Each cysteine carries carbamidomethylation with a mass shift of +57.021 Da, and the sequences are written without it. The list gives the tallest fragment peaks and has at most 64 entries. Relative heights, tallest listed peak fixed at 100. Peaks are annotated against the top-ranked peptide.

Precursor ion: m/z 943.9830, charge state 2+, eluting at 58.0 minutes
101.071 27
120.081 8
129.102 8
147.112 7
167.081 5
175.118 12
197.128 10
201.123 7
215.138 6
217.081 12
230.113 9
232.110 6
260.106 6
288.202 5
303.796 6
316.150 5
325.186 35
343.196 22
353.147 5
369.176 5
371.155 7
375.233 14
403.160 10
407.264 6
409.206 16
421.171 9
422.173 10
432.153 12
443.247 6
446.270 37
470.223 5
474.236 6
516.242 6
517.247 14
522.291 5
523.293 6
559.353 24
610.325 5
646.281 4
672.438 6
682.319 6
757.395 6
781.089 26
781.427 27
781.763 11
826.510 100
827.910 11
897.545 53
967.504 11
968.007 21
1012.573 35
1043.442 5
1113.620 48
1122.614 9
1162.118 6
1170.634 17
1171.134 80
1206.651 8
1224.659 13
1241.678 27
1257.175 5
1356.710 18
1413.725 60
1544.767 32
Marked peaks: no ion series assigned
Candidates, best first: unknown
Measured neutral mass: 1885.951 Da

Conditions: Source organism: Actinia fragacea. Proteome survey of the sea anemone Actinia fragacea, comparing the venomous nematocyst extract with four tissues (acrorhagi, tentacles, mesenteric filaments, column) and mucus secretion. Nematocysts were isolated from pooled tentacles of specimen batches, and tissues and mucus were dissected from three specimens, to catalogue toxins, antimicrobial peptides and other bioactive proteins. Experimental condition: extract: SDT buffer protein extract, trypsin digest. The proteins had been digested by trypsin. Note that the instrument was Q Exactive HF.